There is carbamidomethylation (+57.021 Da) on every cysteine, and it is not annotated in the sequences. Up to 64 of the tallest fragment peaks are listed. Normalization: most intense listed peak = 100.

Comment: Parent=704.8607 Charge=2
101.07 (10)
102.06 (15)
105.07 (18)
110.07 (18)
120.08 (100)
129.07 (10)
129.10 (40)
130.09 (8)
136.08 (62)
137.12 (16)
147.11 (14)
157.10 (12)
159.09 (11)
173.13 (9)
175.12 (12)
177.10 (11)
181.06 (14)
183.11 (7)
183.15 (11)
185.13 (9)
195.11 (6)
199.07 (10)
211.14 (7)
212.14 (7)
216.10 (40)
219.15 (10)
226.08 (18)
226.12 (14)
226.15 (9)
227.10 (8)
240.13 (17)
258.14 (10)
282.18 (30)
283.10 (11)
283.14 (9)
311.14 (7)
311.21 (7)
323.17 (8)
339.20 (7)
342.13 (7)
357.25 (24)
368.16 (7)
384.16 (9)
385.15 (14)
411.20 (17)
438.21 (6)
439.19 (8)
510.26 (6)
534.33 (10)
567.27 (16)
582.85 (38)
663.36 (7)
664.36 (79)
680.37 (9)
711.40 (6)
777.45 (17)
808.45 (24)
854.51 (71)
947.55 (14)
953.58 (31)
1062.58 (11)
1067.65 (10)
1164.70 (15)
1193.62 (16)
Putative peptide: SQMDGLIPGVEPR[Label:13C(6)15N(4)]
Confidence: 99%
Chemical formula: C53[13C]6H99N13[15N]4O20S
Monoisotopic mass: 1407.7056 Da
Cleavages seen: 7 of 12
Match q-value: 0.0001
Neutral mass: 1407.707 Da
Fragment annotation:
101.07 (10) immonium Q
102.06 (15) immonium E
105.07 (18) unassigned
110.07 (18) unassigned
120.08 (100) unassigned
129.07 (10) unassigned
129.10 (40) unassigned
130.09 (8) unassigned
136.08 (62) unassigned
137.12 (16) unassigned
147.11 (14) unassigned
157.10 (12) unassigned
159.09 (11) unassigned
173.13 (9) unassigned
175.12 (12) unassigned
177.10 (11) unassigned
181.06 (14) unassigned
183.11 (7) unassigned
183.15 (11) unassigned
185.13 (9) y1
195.11 (6) unassigned
199.07 (10) b2-NH3
211.14 (7) unassigned
212.14 (7) unassigned
216.10 (40) b2
219.15 (10) unassigned
226.08 (18) unassigned
226.12 (14) unassigned
226.15 (9) unassigned
227.10 (8) unassigned
240.13 (17) unassigned
258.14 (10) unassigned
282.18 (30) y2
283.10 (11) unassigned
283.14 (9) unassigned
311.14 (7) unassigned
311.21 (7) unassigned
323.17 (8) unassigned
339.20 (7) unassigned
342.13 (7) unassigned
357.25 (24) unassigned
368.16 (7) unassigned
384.16 (9) unassigned
385.15 (14) unassigned
411.20 (17) unassigned
438.21 (6) unassigned
439.19 (8) unassigned
510.26 (6) unassigned
534.33 (10) unassigned
567.27 (16) unassigned
582.85 (38) unassigned
663.36 (7) unassigned
664.36 (79) y6
680.37 (9) unassigned
711.40 (6) unassigned
777.45 (17) y7
808.45 (24) unassigned
854.51 (71) unassigned
947.55 (14) y9
953.58 (31) unassigned
1062.58 (11) y10
1067.65 (10) unassigned
1164.70 (15) unassigned
1193.62 (16) y11

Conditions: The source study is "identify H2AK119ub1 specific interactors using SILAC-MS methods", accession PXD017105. The sample was taken from Homo sapiens. Conditions of this sample: strain: HEK293T; material: nuclear extract pull-down; extract: mononucleosome pull-down, in-gel digest; bait: H2AK119ub1 mononucleosome and unmodified H2A mononucleosome mixed. The protease used was trypsin. MS2 spectra: HCD, acquired on Q Exactive.